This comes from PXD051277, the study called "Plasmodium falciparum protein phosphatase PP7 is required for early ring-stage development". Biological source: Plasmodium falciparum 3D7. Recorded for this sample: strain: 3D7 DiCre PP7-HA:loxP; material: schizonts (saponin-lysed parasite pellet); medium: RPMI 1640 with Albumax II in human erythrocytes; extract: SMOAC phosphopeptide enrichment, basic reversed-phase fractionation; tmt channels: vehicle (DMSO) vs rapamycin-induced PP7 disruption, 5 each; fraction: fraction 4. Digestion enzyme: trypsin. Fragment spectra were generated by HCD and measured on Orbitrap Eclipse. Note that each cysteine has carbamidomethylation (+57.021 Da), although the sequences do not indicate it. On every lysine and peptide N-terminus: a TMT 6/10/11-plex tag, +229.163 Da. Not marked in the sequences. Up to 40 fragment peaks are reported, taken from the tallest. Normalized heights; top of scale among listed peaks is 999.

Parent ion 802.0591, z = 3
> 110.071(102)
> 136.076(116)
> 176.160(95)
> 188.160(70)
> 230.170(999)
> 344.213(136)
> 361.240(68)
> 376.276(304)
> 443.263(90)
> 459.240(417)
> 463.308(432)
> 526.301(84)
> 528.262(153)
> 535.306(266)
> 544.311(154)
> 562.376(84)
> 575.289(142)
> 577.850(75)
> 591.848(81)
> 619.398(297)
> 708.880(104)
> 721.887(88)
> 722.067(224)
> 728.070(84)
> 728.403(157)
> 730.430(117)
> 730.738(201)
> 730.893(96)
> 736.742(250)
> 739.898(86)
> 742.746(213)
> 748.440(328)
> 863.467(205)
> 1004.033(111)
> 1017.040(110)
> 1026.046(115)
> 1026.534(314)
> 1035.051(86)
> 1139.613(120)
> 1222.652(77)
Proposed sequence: NDS[+79.9663]KTT[+79.9663]IYDEGVSK
P(correct): 0.75
Runners-up: NDS[+79.9663]KT[+79.9663]TIYDEGVSK (0.20)
Same sequence; the site is what is uncertain.
Protein: START domain-containing protein (PF3D7_0911100, Q8I341) | Location: 316-329 | Precursor neutral mass: 2403.155 Da
Peaks accounted for (first sequence):
ion	m/z
immonium Y	136.076
intact tag	230.170
b1	344.213
y1	376.276
b4-H3PO4++	443.263
b2	459.240
y2	463.308
b3-H3PO4	528.262
y3	562.376
y4	619.398
y5-H2O	730.430
y5	748.440
y6	863.467
y7	1026.534
y8	1139.613
y9-H3PO4	1222.652